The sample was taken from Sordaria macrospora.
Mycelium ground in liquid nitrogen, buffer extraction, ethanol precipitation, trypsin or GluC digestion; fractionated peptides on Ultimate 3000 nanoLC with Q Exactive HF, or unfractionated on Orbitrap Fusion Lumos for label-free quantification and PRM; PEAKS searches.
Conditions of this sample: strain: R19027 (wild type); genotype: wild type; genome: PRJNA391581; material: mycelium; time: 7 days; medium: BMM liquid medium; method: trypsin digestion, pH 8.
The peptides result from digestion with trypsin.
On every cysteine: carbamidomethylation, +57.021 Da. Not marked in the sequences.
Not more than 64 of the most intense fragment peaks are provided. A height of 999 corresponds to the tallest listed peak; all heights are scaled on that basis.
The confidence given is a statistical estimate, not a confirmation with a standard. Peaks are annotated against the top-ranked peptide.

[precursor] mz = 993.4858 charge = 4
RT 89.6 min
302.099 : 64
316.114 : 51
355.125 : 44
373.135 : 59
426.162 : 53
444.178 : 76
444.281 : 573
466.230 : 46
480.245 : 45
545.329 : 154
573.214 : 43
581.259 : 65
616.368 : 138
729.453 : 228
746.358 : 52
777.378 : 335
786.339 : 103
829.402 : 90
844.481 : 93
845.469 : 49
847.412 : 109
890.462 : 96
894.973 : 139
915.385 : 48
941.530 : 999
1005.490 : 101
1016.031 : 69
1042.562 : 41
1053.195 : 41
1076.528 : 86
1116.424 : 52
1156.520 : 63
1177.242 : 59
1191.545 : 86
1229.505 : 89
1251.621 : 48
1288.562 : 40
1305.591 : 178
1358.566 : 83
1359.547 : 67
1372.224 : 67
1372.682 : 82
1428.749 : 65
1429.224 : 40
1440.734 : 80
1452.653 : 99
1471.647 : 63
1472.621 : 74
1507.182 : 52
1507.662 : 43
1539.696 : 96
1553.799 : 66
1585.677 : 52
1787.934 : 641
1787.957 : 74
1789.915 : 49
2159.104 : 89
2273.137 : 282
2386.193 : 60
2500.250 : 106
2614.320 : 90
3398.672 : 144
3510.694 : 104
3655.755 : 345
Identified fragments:
- 444.281: y4
- 545.329: y5
- 616.368: y6
- 729.453: y7
- 844.481: y8
- 941.530: y9
- 1042.562: y10
- 1440.734: y14
- 1553.799: y15
- 1787.934: y17
- 2159.104: y20
- 2273.137: y21
- 2386.193: y22
- 2500.250: y23
- 3398.672: y30
- 3655.755: y33
- 316.114: b3
- 373.135: b4
- 444.178: b5
- 573.214: b6
- 1116.424: b10
- 1229.505: b11
- 1358.566: b12
- 1471.647: b13
- 1585.677: b14
- 3510.694: y31-17
- 355.125: b4-18
- 426.162: b5-18
- 1305.591: b23-18^2
- 1507.182: b27-17^2
- 302.099: internal DEG
Leading candidate: ADEGAEYDQHIEINLNELEPHIN(-nh3)GPFTPDLATPISK
Match confidence: 0.35
Lower-ranked matches: none of these, 0.65